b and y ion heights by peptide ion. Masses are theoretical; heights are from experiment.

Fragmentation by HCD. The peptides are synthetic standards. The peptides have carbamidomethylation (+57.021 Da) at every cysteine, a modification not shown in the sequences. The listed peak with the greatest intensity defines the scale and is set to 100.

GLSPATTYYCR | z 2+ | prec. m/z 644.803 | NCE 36
171.113   39 b(2) / 175.119   16 y(1) / 258.145   11 b(3) / 335.150   8 y(2) / 498.213   26 y(3) / 516.234   12 y(8)++ / 661.276   37 y(4) / 762.324   51 y(5) / 863.372   100 y(6) / 934.409   73 y(7) /
1031.462   63 y(8) / 1118.494   17 y(9)

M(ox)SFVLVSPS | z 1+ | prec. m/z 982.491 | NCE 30
203.103   19 y(2) / 235.075   65 b(2) / 290.135   11 y(3) / 382.143   92 b(3) / 481.212   100 b(4) / 502.287   8 y(5) / 594.296   42 b(5) / 693.364   12 b(6)

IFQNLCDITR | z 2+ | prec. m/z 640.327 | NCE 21
175.119   9 y(1) / 261.160   46 b(2) / 276.167   20 y(2) / 389.218   29 b(3) / 503.261   16 b(4) / 504.278   20 y(4) / 510.251   100 y(8)++ / 583.785   58 y(9)++ / 616.345   23 b(5) / 664.308   76 y(5) /
776.376   3 b(6) / 777.392   23 y(6) / 891.435   59 y(7) / 1004.487   3 b(8) / 1019.494   50 y(8) / 1105.535   2 b(9) / 1166.562   6 y(9)

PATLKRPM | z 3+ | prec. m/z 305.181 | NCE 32
150.058   3 y(1) / 169.097   42 b(2) / 247.111   35 y(2) / 266.157   2 y(4)++ / 270.145   28 b(3) / 322.699   10 y(5)++ / 334.216   3 b(6)++ / 373.223   11 y(6)++ / 403.212   47 y(3) / 408.742   4 y(7)++ /
531.307   100 y(4) / 644.391   47 y(5) / 667.425   2 b(6) / 745.439   7 y(6)

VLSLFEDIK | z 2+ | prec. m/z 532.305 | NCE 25
147.113   2 y(1) / 213.160   33 b(2) / 260.197   3 y(2) / 300.192   5 b(3) / 375.224   2 y(3) / 426.229   2 y(7)++ / 482.771   3 y(8)++ / 504.266   4 y(4) / 651.335   19 y(5) / 764.419   10 y(6) /
851.451   100 y(7) / 964.535   10 y(8)

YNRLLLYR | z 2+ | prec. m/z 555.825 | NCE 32
175.119   100 y(1) / 278.114   14 b(2) / 338.182   18 y(2) / 417.271   9 y(6)++ / 434.215   22 b(3) / 451.266   28 y(3) / 474.293   9 y(7)++ / 564.350   40 y(4) / 660.383   30 b(5) / 677.434   55 y(5) /
773.467   61 b(6) / 936.530   50 b(7)

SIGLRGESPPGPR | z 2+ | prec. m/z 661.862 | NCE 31
175.119   40 y(1) / 201.123   32 b(2) / 258.145   28 b(3) / 523.299   50 y(5) / 527.330   26 b(5) / 561.804   9 y(11)++ / 610.331   100 y(6) / 713.394   74 b(7) / 739.373   10 y(7) / 796.395   63 y(8) /
800.426   74 b(8) / 1051.553   37 b(11) / 1148.606   9 b(12)

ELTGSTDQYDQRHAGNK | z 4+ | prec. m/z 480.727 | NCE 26
131.081   6 y(2)++ / 243.134   12 b(2) / 270.816   8 y(7)+++ / 309.158   1 y(8)+++ / 318.177   2 y(3) / 363.513   2 y(9)+++ / 389.214   1 y(4) / 405.720   25 y(7)++ / 444.541   8 y(11)+++ / 463.234   17 y(8)++ /
478.224   43 y(12)+++ / 507.234   64 y(13)+++ / 526.241   100 y(14)+++ / 544.765   35 y(9)++ / 553.917   51 b(15)+++ / 559.924   80 y(15)+++ / 608.794   31 y(10)++ / 666.308   52 y(11)++ / 716.832   40 y(12)++ / 760.348   39 y(13)++ /
766.342   1 b(13)++ / 788.859   32 y(14)++ / 839.382   2 y(15)++

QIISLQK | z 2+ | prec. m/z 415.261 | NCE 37
147.113   41 y(1) / 242.150   9 b(2) / 275.171   3 y(2) / 388.255   9 y(3) / 442.266   4 b(4) / 475.287   100 y(4) / 588.372   36 y(5) / 701.456   1 y(6)

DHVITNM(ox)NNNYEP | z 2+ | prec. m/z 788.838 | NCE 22
116.071   54 y(1) / 245.113   13 y(2) / 253.093   5 b(2) / 352.162   12 b(3) / 408.177   3 y(3) / 465.246   23 b(4) / 522.219   2 y(4) / 528.232   2 b(9)++ / 566.293   9 b(5) / 585.254   29 b(10)++ /
636.262   2 y(5) / 666.786   100 b(11)++ / 680.336   5 b(6) / 731.307   95 b(12)++ / 827.372   7 b(7) / 941.415   4 b(8) / 1011.384   1 y(8) / 1055.458   9 b(9) / 1112.431   3 y(9) / 1169.500   14 b(10) /
1332.564   25 b(11) / 1461.606   31 b(12)

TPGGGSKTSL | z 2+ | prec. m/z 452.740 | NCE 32
132.102   6 y(1) / 199.108   14 b(2) / 219.134   12 y(2) / 256.129   2 b(3) / 293.153   3 b(7)++ / 313.151   1 b(4) / 320.182   2 y(3) / 387.193   12 b(9)++ / 402.217   100 y(9)++ / 448.277   4 y(4) /
535.309   3 y(5) / 585.299   5 b(7) / 592.330   4 y(6) / 649.352   14 y(7) / 706.373   57 y(8) / 803.426   6 y(9)